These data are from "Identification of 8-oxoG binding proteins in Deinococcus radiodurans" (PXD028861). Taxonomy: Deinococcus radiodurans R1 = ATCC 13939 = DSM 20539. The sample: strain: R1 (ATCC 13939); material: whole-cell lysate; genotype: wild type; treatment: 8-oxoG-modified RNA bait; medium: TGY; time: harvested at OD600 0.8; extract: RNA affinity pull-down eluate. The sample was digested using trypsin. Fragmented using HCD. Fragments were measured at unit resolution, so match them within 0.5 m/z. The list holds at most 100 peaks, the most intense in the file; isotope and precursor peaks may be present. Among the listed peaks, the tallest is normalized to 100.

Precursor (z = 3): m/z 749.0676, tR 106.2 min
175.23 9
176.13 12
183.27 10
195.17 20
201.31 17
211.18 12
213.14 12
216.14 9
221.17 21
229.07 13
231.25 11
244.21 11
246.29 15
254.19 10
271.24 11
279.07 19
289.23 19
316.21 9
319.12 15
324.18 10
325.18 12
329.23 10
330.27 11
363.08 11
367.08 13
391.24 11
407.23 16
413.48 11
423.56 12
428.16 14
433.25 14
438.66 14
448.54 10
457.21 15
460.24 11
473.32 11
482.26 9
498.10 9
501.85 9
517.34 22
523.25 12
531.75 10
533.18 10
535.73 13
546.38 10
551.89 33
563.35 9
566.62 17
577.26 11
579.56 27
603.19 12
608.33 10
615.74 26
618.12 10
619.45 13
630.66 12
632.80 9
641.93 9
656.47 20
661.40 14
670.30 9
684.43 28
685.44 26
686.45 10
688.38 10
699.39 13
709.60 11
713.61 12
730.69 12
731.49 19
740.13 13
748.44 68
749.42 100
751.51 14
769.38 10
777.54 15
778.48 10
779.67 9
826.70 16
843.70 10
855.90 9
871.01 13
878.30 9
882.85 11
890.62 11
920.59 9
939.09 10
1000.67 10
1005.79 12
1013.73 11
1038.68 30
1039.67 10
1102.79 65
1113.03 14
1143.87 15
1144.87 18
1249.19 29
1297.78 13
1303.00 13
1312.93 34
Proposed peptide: FTGSLADKLPLPDLM(+15.99)LIDGGR (prob. 99%)
Modified residues: oxidation on M15 | Chemical formula: C100H165N25O31S | Theoretical neutral mass: 2244.1824 Da | Explained intensity: 19% | Cleavages seen: 10 of 20 | Taxon: Deinococcus radiodurans
Identified fragments: 175.23 y1 | 289.23 y3 | 517.34 y5 | 630.66 y6 | 777.54 y7 | 890.62 y8 | 1005.79 y9 | 1102.79 y10 | 551.89 y10++ | 1312.93 y12 | 713.61 y13++ | 1143.87 b11 | 271.24 y3-H2O | 231.25 b2-H2O | 221.17 a2